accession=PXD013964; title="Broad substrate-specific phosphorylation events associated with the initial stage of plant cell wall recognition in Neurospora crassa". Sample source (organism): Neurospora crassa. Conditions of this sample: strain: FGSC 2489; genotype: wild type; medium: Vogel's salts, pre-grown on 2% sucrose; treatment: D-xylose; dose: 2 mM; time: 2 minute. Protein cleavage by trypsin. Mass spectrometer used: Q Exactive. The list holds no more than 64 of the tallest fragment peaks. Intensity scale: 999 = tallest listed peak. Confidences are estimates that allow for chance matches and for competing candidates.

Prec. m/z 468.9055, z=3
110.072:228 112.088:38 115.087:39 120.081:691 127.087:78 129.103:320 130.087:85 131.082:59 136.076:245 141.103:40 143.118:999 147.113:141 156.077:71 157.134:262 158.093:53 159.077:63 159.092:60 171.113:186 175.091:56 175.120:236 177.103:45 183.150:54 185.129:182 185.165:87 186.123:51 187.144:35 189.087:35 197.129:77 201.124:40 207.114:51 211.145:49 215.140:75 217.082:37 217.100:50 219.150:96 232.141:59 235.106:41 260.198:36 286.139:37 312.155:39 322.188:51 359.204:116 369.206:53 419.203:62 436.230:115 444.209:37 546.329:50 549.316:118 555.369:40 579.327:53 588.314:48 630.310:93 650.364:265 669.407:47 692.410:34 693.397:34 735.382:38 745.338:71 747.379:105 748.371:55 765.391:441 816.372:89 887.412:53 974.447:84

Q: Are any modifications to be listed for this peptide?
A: The answer is no.

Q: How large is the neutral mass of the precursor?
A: Applying (m/z − 1.00728) × 3 yields 1403.695 Da.

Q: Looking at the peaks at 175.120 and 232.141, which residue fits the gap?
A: The distance between the peaks is 57.021, which fits the residue mass of glycine (G), 57.021.

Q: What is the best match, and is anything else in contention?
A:
1) ALVFSAADNFHGR - 99%

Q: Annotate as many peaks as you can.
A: y1+ (175.120), y2+ (232.141), y3+ (369.206), y5+ (630.310), y6+ (745.338), y7+ (816.372), y8+ (887.412), y8++ (444.209), y9+ (974.447), b2+ (185.129), y1-NH3+ (158.093), a2+ (157.134), immonium H (110.072), immonium R-NH3 (112.088), immonium F (120.081)

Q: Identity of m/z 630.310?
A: It is y5+ at m/z 630.310: the last 5 residues (NFHGR), charge 1+.

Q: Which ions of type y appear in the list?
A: y1, y2, y3, y5, y6, y7, y8 and y9.

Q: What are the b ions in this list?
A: b2.